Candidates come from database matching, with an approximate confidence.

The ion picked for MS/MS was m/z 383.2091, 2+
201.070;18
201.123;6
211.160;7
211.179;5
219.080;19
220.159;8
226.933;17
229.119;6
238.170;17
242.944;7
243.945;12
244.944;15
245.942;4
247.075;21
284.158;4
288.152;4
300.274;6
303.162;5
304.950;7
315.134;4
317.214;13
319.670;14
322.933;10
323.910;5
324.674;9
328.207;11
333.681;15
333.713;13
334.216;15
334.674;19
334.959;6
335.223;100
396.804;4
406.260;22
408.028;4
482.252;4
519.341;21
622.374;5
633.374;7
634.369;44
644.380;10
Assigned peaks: 201.123 (internal DL-CO) | 219.080 (a2) | 220.159 (y2-H2O) | 229.119 (internal DL) | 238.170 (y2) | 247.075 (b2) | 317.214 (y3-H2O) | 335.223 (y3) | 406.260 (y4) | 519.341 (y5) | 634.369 (y6)
Match: MDLAPSK(+4)
Match probability: 99%
Modified residues: a SILAC label on K7 | Error: -0.5 ppm | Bonds covered: 5 of 6 | Protein match: Microtubule-associated protein 4 (MAP4, P27816) | Species: Homo sapiens | Neutral mass: 764.404 Da

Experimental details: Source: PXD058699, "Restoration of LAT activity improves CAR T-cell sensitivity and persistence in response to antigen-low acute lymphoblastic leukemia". The sample comes from Homo sapiens. Sample details: strain: Jurkat (CD22BBz CAR clone) co-incubated with NALM6; material: cells; time: 15 min co-incubation; extract: phosphopeptides (TiO2 and Fe-NTA enrichment); fraction: high pH fraction 5. Protease for the digest: trypsin. Instrument: Q Exactive HF-X (fragmentation by HCD).